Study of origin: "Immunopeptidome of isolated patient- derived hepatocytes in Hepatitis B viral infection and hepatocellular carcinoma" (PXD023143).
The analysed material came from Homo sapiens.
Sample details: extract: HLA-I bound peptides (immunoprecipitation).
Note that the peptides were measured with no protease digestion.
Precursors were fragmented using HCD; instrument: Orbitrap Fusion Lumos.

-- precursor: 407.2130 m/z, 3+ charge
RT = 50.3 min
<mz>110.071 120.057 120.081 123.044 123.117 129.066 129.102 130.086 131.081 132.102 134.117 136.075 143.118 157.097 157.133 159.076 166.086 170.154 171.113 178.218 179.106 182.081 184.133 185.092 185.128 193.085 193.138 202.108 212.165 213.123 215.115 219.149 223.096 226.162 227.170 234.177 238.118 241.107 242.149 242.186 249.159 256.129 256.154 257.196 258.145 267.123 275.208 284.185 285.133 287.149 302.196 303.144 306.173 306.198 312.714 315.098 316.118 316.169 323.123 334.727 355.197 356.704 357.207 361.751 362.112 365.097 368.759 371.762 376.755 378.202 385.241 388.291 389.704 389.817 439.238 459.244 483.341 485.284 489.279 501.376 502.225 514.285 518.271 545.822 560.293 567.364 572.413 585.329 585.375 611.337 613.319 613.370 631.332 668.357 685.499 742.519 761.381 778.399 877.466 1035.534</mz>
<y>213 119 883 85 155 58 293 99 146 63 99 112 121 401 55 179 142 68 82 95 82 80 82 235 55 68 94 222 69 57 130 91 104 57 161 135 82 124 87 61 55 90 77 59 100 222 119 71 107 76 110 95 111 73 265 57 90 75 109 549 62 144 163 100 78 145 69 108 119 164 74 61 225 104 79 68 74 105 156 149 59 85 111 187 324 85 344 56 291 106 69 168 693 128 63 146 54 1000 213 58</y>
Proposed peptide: SPSAVFATRHF
ID confidence: 99%
Not ruled out: none
Modifications: none
Formula: C56H82N16O15
Error: +2.1 ppm
Share of listed intensity explained: 38%
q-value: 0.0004
Protein's organism: Homo sapiens
Observed mass: 1218.617 Da
Order not shown by the fragments: S3-A4
Fragment annotation: y6 = 778.399 | imm F = 120.081 | y5 = 631.332 | a2 = 157.097 | y4 = 560.293 | b2 = 185.092 | y6++ = 389.704 | imm H = 110.071 | y7 = 877.466 | y10+++ = 378.202 | y1 = 166.086 | y9++ = 518.271 | y2-H2O = 285.133 | int. SAV = 258.145 | y2 = 303.144 | int. PSA = 256.129 | int. PSA-H2O = 238.118 | y7++ = 439.238 | y5++ = 316.169 | y5-H2O = 613.319 | y3 = 459.244 | int. PSAV = 355.197 | y9 = 1035.534 | b8 = 761.381